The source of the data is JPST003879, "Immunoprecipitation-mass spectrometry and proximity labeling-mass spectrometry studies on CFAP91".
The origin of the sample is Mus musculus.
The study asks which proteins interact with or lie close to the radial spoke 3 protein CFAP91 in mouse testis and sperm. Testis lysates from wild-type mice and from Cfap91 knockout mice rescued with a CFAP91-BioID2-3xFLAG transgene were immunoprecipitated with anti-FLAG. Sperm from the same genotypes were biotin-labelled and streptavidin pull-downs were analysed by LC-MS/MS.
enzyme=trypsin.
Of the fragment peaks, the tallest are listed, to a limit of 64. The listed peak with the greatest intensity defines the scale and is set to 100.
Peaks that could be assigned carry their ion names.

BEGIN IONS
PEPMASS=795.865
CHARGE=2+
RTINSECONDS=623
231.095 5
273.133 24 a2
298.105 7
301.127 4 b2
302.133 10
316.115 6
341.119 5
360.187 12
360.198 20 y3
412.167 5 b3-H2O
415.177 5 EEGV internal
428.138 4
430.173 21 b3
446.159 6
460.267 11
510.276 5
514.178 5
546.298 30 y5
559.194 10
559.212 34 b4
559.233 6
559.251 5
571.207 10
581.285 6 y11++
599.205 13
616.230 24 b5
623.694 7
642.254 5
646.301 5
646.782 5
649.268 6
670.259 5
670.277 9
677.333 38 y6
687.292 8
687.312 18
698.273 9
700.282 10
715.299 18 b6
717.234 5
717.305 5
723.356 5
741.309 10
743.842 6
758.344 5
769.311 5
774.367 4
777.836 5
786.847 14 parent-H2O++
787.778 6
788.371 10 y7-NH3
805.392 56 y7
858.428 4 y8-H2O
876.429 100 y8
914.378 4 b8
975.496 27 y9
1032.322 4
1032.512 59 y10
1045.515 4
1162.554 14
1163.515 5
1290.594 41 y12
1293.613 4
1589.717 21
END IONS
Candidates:
- [Carbamidomethyl]-GWEEGVAQMSVGQR - 60%
Neutral mass: 1589.715 Da